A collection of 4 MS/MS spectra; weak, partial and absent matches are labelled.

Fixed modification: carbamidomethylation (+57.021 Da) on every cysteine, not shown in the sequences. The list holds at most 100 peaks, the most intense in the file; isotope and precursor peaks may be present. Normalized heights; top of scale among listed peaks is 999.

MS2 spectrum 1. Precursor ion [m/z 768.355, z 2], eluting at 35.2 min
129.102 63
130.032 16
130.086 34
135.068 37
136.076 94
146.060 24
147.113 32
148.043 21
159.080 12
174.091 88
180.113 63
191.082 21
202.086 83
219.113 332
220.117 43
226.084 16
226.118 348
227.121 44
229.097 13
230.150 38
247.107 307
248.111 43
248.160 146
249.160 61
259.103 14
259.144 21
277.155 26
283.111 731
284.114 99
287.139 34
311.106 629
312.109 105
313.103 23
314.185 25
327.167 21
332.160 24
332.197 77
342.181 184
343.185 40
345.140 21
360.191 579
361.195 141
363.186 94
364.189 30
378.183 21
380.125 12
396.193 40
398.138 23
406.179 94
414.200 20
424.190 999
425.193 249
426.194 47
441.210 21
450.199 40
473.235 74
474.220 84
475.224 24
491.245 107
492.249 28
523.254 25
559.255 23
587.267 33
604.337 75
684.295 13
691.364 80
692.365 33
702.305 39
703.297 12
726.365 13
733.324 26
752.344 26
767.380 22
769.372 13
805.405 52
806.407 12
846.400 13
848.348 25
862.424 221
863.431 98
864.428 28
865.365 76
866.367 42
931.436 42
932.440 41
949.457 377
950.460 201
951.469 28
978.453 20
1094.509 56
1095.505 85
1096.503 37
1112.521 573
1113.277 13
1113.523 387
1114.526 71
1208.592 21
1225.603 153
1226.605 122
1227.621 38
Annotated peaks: 147.113 is y1 +K | 248.160 is y2 +T | 363.186 is y3 +D | 491.245 is y4 +Q | 691.364 is y6 +SL | 805.405 is y7 +N | 862.424 is y8 +G | 949.457 is y9 +S | 1112.521 is y10 +Y | 1225.603 is y11 +I | 311.106 is b2 +M[Oxidation]Y | 424.190 is b3 +I | 129.102 is y1-H2O | 130.086 is y1-NH3 | 230.150 is y2-H2O | 473.235 is y4-H2O | 474.220 is y4-NH3 | 1094.509 is y10-H2O | 247.107 is b2-CH4SO | 360.191 is b3-CH4SO | 406.179 is b3-H2O | 523.254 is b4-CH4SO | 283.111 is a2 | 396.193 is a3 | 249.160 is YI-CO internal | 259.103 is SGN internal | 277.155 is YI internal | 345.140 is QDT internal | 136.076 is imm. Y | 248.111 is b2-CH4SO isotope | 284.114 is a2 isotope | 312.109 is b2 isotope | 361.195 is b3-CH4SO isotope | 364.189 is y3 isotope | 425.193 is b3 isotope | 426.194 is b3 2nd isotope | 475.224 is y4-NH3 isotope | 492.249 is y4 isotope | 692.365 is y6 isotope | 806.407 is y7 isotope | 863.431 is y8 isotope | 864.428 is y8 2nd isotope | 950.460 is y9 isotope | 951.469 is y9 2nd isotope | 1113.523 is y10 isotope | 1114.526 is y10 2nd isotope | 1226.605 is y11 isotope
Call: M[Oxidation]YIYSGNSLQDTK
Confidence in the match: confident, 99%
Could also be: none close
Calculated mass: 1534.6974 Da
From protein: Phagosome assembly factor 1 (PHAF1, Q9BSU1)
Residues whose order the peaks leave open: M1-Y2, S8-L9

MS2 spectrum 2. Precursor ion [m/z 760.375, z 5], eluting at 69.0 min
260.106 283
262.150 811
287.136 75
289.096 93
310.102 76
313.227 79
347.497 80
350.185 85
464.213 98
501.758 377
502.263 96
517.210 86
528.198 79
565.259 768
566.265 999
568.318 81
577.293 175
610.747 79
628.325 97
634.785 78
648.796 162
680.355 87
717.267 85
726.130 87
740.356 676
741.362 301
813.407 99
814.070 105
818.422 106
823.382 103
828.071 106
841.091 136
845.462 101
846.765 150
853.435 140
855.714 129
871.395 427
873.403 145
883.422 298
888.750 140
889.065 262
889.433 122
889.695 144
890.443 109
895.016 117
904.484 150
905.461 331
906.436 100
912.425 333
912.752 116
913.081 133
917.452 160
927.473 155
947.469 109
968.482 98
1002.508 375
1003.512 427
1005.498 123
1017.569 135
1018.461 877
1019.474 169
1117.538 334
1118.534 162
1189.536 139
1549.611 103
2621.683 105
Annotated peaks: 262.150 is y2 +SR | 464.213 is y4 +SD | 577.293 is y5 +L | 740.356 is y6 +Y | 871.395 is y7 +M | 1018.461 is y8 +F | 1117.538 is y9 +V | 1003.512 is y17++ | 813.407 is b22+++ | 927.473 is b25+++ +DKV | 289.096 is CGA internal | 741.362 is y6 isotope | 1118.534 is y9 isotope
Call: LECGAN[Deamidated]DMKVSLGKCQLKSLGFDKVFMYLSDSR
Confidence in the match: tentative, 45%
Could also be: LECGANDMKVSLGKCQLKSLGFDKVFMYLSDSR selected as M+1 (doubtful, 20%); LECGANDMKVSLGKCQ[Deamidated]LKSLGFDKVFMYLSDSR (doubtful, 20%)
From protein: Uromodulin (UMOD, P07911)

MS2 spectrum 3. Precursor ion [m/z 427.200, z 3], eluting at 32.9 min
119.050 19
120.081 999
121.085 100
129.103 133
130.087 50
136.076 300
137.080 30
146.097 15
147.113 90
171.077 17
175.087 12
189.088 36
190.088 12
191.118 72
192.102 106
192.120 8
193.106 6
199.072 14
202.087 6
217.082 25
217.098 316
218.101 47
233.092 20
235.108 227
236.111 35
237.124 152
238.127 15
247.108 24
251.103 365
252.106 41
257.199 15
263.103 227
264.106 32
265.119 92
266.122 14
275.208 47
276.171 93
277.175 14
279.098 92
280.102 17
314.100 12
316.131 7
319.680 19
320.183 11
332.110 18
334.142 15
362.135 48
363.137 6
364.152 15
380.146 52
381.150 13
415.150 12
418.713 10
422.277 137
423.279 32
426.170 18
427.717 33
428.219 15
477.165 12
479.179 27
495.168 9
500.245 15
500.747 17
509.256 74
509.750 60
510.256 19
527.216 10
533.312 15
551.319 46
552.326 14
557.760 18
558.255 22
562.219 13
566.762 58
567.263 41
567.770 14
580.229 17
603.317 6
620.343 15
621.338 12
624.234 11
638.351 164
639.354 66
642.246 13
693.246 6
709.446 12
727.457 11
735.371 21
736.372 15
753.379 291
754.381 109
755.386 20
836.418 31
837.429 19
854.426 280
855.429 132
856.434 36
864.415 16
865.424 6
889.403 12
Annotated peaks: 147.113 is y1 +K | 275.208 is y2 +K | 422.277 is y3 +F | 551.319 is y4 +E | 638.351 is y5 +S | 319.680 is y5++ | 753.379 is y6 +N[Deamidated] | 854.426 is y7 +T | 566.762 is y9++ +DY | 263.103 is b2 +FD | 527.216 is b4 +YT | 642.246 is b5 +N[Deamidated] | 129.103 is y1-H2O | 130.087 is y1-NH3 | 257.199 is y2-H2O | 533.312 is y4-H2O | 620.343 is y5-H2O | 735.371 is y6-H2O | 836.418 is y7-H2O | 418.713 is y7-H2O++ | 500.245 is y8-H2O++ | 557.760 is y9-H2O++ | 624.234 is b5-H2O | 235.108 is a2 | 189.088 is TN[Deamidated]-CO internal | 199.072 is TN[Deamidated]-H2O internal | 217.082 is TN[Deamidated] internal | 237.124 is YT-CO internal | 247.108 is YT-H2O internal | 251.103 is DY-CO internal | 265.119 is YT internal | 276.171 is FK internal | 279.098 is DY internal | 314.100 is N[Deamidated]SE-H2O internal | 332.110 is N[Deamidated]SE internal | 362.135 is DYT-H2O internal | 364.152 is SEF internal | 380.146 is DYT internal | 479.179 is N[Deamidated]SEF internal | 120.081 is imm. F | 136.076 is imm. Y | 121.085 is imm. F isotope | 137.080 is imm. Y isotope | 236.111 is a2 isotope | 238.127 is YT-CO internal isotope | 252.106 is DY-CO internal isotope | 264.106 is b2 isotope | 266.122 is YT internal isotope | 277.175 is FK internal isotope | 280.102 is DY internal isotope | 320.183 is y5++ isotope | 363.137 is DYT-H2O internal isotope | 381.150 is DYT internal isotope | 423.279 is y3 isotope | 500.747 is y8-H2O++ isotope | 552.326 is y4 isotope | 567.263 is y9++ isotope | 567.770 is y9++ 2nd isotope | 639.354 is y5 isotope | 736.372 is y6-H2O isotope | 754.381 is y6 isotope | 755.386 is y6 2nd isotope | 837.429 is y7-H2O isotope | 855.429 is y7 isotope | 856.434 is y7 2nd isotope
Call: FDYTN[Deamidated]SEFKK
Confidence in the match: confident, 99%
Could also be: none close
Calculated mass: 1278.5768 Da
From protein: Cytochrome P450 2U1 (CYP2U1, Q7Z449)
Residues whose order the peaks leave open: none

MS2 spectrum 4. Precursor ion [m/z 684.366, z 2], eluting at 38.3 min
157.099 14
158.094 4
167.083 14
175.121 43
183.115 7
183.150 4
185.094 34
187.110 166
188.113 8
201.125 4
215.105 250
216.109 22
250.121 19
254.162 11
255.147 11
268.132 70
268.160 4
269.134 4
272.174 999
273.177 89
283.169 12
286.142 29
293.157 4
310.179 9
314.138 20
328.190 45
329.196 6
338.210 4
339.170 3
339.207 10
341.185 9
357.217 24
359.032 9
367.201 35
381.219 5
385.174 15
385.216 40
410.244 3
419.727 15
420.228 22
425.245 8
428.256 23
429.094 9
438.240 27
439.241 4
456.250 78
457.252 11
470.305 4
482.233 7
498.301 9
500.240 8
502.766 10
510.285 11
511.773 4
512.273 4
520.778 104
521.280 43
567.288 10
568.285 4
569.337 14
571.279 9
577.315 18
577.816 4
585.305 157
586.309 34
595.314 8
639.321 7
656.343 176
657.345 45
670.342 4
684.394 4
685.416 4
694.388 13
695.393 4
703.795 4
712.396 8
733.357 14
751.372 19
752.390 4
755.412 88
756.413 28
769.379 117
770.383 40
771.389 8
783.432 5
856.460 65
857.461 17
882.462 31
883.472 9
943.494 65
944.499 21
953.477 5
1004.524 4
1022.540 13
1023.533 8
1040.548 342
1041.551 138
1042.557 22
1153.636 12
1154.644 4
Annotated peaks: 175.121 is y1 +R | 272.174 is y2 +P | 585.305 is y5 +PTD | 656.343 is y6 +A | 755.412 is y7 +V | 856.460 is y8 +T | 943.494 is y9 +S | 1040.548 is y10 +P | 520.778 is y10++ | 1153.636 is y11 +L | 577.315 is y11++ | 215.105 is b2 +DV | 328.190 is b3 +L | 425.245 is b4 +P | 712.396 is b7 +STV | 783.432 is b8 +A | 158.094 is y1-NH3 | 254.162 is y2-H2O | 255.147 is y2-NH3 | 639.321 is y6-NH3 | 419.727 is y8-H2O++ | 1022.540 is y10-H2O | 511.773 is y10-H2O++ | 310.179 is b3-H2O | 595.314 is b6-H2O | 694.388 is b7-H2O | 187.110 is a2 | 157.099 is PS-CO internal | 167.083 is PS-H2O internal | 183.115 is TV-H2O internal | 185.094 is PS internal | 201.125 is TV internal | 268.132 is PST-H2O internal | 286.142 is PST internal | 314.138 is PTD internal | 385.174 is APTD internal | 456.250 is PSTVA internal | 188.113 is a2 isotope | 216.109 is b2 isotope | 269.134 is PST-H2O internal isotope | 273.177 is y2 isotope | 329.196 is b3 isotope | 457.252 is PSTVA internal isotope | 512.273 is y10-H2O++ isotope | 521.280 is y10++ isotope | 577.816 is y11++ isotope | 586.309 is y5 isotope | 657.345 is y6 isotope | 695.393 is b7-H2O isotope | 756.413 is y7 isotope | 857.461 is y8 isotope | 944.499 is y9 isotope | 1041.551 is y10 isotope | 1042.557 is y10 2nd isotope | 1154.644 is y11 isotope
Call: DVLPSTVAPTDPR
Confidence in the match: confident, 99%
Could also be: none close
Calculated mass: 1366.7092 Da
From protein: Sterile alpha motif domain-containing protein 7 (SAMD7, Q7Z3H4)
Residues whose order the peaks leave open: D1-V2, P9-D11

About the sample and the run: Sample from Homo sapiens. Cleavage enzyme: trypsin. Dissociation method: HCD.